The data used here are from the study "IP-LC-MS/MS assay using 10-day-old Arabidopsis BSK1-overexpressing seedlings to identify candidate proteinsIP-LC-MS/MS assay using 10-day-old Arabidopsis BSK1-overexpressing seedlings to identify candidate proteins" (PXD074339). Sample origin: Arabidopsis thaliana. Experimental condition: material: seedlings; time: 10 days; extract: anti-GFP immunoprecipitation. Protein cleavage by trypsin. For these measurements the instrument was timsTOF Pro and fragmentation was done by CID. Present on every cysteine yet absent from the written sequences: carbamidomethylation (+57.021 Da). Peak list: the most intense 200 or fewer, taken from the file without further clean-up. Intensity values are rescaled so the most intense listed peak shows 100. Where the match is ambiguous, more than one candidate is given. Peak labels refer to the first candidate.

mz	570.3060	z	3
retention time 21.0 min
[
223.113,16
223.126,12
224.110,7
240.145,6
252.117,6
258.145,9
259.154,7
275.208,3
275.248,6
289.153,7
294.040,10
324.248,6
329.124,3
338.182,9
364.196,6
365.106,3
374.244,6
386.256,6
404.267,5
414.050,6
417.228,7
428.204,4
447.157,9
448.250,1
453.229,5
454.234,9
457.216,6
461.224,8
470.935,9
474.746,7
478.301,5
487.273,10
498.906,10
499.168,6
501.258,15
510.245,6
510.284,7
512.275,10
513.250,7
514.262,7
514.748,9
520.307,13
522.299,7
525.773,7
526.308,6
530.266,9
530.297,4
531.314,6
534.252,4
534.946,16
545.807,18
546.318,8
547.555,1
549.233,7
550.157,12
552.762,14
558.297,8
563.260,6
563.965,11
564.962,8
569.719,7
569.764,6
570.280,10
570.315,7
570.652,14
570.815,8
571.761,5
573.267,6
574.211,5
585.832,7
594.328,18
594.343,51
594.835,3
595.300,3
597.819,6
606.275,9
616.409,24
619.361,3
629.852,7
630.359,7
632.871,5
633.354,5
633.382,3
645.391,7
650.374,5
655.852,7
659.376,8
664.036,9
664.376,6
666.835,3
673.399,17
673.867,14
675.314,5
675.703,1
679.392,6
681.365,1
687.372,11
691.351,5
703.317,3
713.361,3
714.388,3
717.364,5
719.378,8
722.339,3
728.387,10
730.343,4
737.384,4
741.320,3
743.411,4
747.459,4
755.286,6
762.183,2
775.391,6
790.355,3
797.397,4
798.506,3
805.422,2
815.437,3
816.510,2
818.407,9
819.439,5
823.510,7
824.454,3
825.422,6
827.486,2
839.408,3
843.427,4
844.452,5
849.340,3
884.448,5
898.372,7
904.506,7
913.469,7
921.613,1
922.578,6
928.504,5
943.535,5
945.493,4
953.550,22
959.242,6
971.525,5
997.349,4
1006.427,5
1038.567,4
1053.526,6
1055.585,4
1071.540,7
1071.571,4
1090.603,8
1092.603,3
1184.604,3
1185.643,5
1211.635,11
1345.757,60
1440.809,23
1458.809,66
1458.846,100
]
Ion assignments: y2 +KK = 275.208; y5 +LVE = 616.409; y8 +HAE = 953.550; y9 +H = 1090.603; y9²⁺ = 545.807; y10²⁺ +P = 594.328; y11²⁺ +A = 629.852; y12 +S = 1345.757; y13 +L = 1458.809; y13-H2O = 1440.809; a2 = 223.113; y10²⁺ 13C = 594.835; y11²⁺ 13C = 630.359
Likeliest peptide: SYLSAPHHAELVEKK
Chance of being right: 0.90
Not ruled out: -
Modified residues: none; Elemental formula: C77H121N21O23; Theoretical neutral mass: 1707.8944 Da; Error: +1.0 ppm; Backbone bonds with an ion: 8 of 14; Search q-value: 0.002; Observed mass: 1707.896 Da; Stretches of unproven order: S1-Y2, H8-E10, L11-E13